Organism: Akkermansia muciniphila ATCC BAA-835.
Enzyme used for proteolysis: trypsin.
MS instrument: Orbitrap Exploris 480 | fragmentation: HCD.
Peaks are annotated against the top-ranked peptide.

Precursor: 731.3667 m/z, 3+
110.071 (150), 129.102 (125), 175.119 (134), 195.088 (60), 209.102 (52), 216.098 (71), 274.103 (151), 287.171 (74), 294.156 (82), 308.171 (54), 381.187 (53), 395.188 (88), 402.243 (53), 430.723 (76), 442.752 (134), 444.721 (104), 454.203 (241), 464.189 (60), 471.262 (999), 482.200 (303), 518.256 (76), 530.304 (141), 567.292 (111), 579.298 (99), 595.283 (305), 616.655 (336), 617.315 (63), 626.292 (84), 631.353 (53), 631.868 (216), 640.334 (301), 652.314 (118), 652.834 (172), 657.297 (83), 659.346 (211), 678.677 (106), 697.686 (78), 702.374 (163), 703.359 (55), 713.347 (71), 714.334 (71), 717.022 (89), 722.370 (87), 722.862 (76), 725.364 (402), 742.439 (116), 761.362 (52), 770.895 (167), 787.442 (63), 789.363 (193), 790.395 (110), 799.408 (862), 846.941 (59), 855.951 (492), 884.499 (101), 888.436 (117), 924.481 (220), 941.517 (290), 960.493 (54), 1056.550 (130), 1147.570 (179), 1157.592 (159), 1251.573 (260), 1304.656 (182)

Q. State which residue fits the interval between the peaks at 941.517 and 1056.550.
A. The gap is 115.033, which matches aspartate (D), residue mass 115.027.

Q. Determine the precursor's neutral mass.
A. It is 2191.078 Da, since (m/z − 1.00728) × 3 gives that value.

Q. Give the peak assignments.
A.
ion	m/z
y(9)^2	471.262
y(15)^2	799.408
y(16)^2	855.951
parent-18^3	725.364
b(6)	595.283
b(5)	482.200
y(18)^3	640.334
y(9)	941.517
b(12)	1251.573
a(5)	454.203
y(17)^2	924.481
y(6)	659.346
b(8)	789.363
y(12)	1304.656
y(12)^2	652.834
y(14)^2	770.895
y(13)^2	702.374
y(11)	1157.592
b(3)	274.103
H immonium	110.071
y(5)	530.304
y(1)	175.119
y(8)^2	442.752
y(10)	1056.550
b(9)	888.436
a(6)	567.292
y(19)^3	678.677
b(9)^2	444.721
y(8)	884.499
y(11)^2	579.298
b(8)^2	395.188
b(12)^2	626.292
int. GHV	294.156
y(20)^3	697.686
b(10)^2	518.256
y(7)	787.442
int. GH	195.088
b(5)-18	464.189
y(16)-18^2	846.941
int. HLG	308.171
y(4)	402.243
int. AH	209.102

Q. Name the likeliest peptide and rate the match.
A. TGDAHLGHVFTDGPKEQGGLR
Reliability: secure, 99%